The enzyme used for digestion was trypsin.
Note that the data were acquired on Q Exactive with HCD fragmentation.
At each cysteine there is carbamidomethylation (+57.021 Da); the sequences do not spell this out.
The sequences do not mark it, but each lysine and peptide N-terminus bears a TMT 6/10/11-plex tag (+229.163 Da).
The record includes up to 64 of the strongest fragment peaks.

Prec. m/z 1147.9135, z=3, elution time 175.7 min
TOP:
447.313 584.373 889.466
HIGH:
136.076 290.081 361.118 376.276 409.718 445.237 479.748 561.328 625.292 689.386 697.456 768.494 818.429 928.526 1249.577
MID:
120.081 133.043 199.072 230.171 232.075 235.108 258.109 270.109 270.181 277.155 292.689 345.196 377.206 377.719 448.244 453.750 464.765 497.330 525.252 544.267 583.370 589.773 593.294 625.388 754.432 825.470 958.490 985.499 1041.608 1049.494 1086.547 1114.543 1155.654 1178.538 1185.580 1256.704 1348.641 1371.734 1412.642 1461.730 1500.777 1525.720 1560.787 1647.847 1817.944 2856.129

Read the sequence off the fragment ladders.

The precursor has m/z 1147.9135 and charge 3+, which gives a neutral mass of 3440.719 Da.

Reading the y ions from the C-terminus, with water plus a proton (19.018) as the start:
y1 376.276: +357.258 = K(+229.16)
y2 447.313: +71.037 = A
y3 584.373: +137.060 = H
y4 697.456: +113.083 = L/I
y5 768.494: +71.038 = A
y6 928.526: +160.032 = C(+57.02)
y7 1041.608: +113.082 = L/I
y8 1155.654: +114.046 = N
y9 1256.704: +101.050 = T
y10 1371.734: +115.030 = D
y11 1500.777: +129.043 = E
y12 1647.847: +147.070 = F
y14 1817.944: +170.097 = possibly A + V, or G + L/I
Remaining mass between the last y ion and MH+: 1623.78 = residues left unassigned

In the b series, reading runs from the N-terminus and begins at a proton (1.007):
b1 377.206: +376.199 = M(+15.99) with the terminal +229.16
b2 448.244: +71.038 = A
b3 561.328: +113.084 = L/I
b4 689.386: +128.058 = Q
b5 818.429: +129.043 = E
b6 889.466: +71.037 = A
b7 1049.494: +160.028 = C(+57.02)
b8 1178.538: +129.044 = E
b9 1249.577: +71.039 = A
b10 1412.642: +163.065 = Y
b11 1525.720: +113.078 = L/I

From b 1525.720, y 1817.944 and the neutral mass: 99.07 = V

These singly charged ions give only part of the sequence: M(ox)ALQEACEAYLV{170.097}FEDTNLCALHAK. I and L are not distinguished.

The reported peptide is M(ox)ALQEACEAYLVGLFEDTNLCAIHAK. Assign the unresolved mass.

170.097: GL, 170.106 by calculation
Total: 3440.718 Da calculated, 3440.719 Da from the precursor.

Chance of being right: 0.99
Peaks accounted for: {"120.081": "imm. F", "133.043": "imm. C(cam)", "136.076": "imm. Y", "230.171": "whole tag", "232.075": "internal AC", "235.108": "internal AY", "258.109": "internal QE", "270.181": "internal LVG", "277.155": "internal YL", "290.081": "internal CE", "292.689": "y3²⁺", "361.118": "internal EAC", "376.276": "y1", "377.206": "b1", "447.313": "y2", "448.244": "b2", "464.765": "y6²⁺", "497.330": "b3-CH4SO", "561.328": "b3", "584.373": "y3", "625.388": "b4-CH4SO", "689.386": "b4", "697.456": "y4", "754.432": "b5-CH4SO", "768.494": "y5", "818.429": "b5", "825.470": "b6-CH4SO", "889.466": "b6", "928.526": "y6", "985.499": "b7-CH4SO", "1041.608": "y7", "1049.494": "b7", "1114.543": "b8-CH4SO", "1155.654": "y8", "1178.538": "b8", "1185.580": "b9-CH4SO", "1249.577": "b9", "1256.704": "y9", "1348.641": "b10-CH4SO", "1371.734": "y10", "1412.642": "b10", "1461.730": "b11-CH4SO", "1500.777": "y11", "1525.720": "b11", "1560.787": "b12-CH4SO", "1647.847": "y12", "1817.944": "y14"}